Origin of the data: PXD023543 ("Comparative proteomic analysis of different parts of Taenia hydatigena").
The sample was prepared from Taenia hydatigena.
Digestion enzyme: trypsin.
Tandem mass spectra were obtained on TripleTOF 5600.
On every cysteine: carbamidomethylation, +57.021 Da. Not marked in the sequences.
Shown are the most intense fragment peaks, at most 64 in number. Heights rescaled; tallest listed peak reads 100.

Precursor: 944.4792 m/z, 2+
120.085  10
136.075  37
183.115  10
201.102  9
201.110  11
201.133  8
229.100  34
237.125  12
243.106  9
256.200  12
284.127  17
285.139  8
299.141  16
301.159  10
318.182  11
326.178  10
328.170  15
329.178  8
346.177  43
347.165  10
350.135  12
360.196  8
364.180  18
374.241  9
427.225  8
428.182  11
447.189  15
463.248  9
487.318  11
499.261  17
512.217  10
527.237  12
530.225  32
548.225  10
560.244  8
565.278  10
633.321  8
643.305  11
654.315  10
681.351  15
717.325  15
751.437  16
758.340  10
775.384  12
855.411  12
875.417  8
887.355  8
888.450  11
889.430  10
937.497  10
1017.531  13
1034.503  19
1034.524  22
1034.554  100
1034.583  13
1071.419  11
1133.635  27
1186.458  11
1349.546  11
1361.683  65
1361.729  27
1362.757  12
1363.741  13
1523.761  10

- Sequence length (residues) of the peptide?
  16 residues long.

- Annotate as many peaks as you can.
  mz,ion
374.241,y3 +NLK
487.318,y4 +I
751.437,y6 +YT
937.497,y8 +GE
1034.554,y9 +P
1133.635,y10 +V
1361.729,y12 +PM
681.351,y12 2+
364.180,b3 +VTY
1017.531,y9-NH3
183.115,b2-H2O
346.177,b3-H2O
284.127,internal PGE
328.170,internal PMV
350.135,internal GEY
428.182,internal TYY
447.189,internal PGEY
136.075,Imm-Y

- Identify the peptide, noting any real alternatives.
  VTYYPMVPGEYTINLK 99%

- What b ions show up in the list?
  b3.

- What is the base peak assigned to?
  The identity of the m/z 1034.554 peak is y9: the last 9 residues (PGEYTINLK), charge 1+.

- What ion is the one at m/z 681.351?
  Identity of m/z 681.351: y12 2+ - the last 12 residues (PMVPGEYTINLK), charge 2+.